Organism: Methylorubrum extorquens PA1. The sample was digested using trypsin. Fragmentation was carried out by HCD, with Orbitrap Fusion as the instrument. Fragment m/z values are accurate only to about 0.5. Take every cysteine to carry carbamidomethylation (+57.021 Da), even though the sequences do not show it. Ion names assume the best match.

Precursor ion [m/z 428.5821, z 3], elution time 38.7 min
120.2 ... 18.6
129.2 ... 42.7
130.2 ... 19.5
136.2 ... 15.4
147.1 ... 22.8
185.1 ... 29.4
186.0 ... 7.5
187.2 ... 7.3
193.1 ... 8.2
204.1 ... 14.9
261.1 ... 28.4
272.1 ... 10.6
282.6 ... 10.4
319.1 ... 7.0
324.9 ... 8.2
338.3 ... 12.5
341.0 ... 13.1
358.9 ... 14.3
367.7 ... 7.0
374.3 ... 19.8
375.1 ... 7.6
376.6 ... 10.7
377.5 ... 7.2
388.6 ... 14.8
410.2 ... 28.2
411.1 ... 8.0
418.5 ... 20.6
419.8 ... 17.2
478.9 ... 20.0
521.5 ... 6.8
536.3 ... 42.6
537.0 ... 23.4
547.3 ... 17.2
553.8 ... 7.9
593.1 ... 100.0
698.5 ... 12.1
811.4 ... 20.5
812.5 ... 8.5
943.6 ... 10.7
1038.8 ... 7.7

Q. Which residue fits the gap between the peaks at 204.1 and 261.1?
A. The gap amounts to 57.0; the matching residue is glycine (G) at residue mass 57.0.

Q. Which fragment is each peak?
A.
593.1 → y(11)(2+)
129.2 → y(1)-H2O
536.3 → y(10)(2+)
185.1 → a(2)
261.1 → y(3)
147.1 → y(1)
478.9 → y(9)(2+)
374.3 → y(4)
204.1 → y(2)

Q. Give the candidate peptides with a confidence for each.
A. VLDRPLSEIGGK - 99%

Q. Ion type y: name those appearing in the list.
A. y1, y2, y3, y4, y9, y10 and y11.

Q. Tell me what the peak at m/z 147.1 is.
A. You are looking at y(1) at m/z 147.1, which corresponds to the last residue (K), charge 1+.